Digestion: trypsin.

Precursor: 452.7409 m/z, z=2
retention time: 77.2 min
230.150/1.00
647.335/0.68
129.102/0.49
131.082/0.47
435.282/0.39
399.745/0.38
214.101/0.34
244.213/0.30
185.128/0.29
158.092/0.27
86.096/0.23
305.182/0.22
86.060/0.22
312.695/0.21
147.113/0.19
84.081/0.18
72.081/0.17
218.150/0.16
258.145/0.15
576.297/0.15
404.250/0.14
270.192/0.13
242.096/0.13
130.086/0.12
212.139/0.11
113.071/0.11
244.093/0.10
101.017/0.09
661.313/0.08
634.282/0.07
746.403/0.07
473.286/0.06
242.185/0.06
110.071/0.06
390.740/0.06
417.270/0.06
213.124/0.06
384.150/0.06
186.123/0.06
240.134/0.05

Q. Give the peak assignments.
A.
* 72.081 = immonium V
* 84.081 = immonium K-NH3
* 129.102 = y1-H2O
* 130.086 = y1-NH3
* 131.082 = a1
* 147.113 = y1
* 218.150 = y2
* 230.150 = a2
* 240.134 = b2-H2O
* 244.093 = internal AGD
* 258.145 = b2
* 305.182 = y3
* 404.250 = y4
* 576.297 = y6
* 647.335 = y7
* 746.403 = y8

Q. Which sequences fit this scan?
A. [Carbamidomethyl]-TVAGDVSAK [85%]; anything else [15%]

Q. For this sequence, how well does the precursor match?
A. The theoretical value, m/z 452.7404, yields a relative error of +1.2 ppm.

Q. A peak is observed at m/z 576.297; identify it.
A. m/z 576.297 is labelled y6, which refers to the last 6 residues (GDVSAK), charge 1+.

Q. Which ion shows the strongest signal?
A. What appears at m/z 230.150 is a2, namely the first 2 residues (TV), charge 1+, minus CO.

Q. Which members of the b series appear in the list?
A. b2.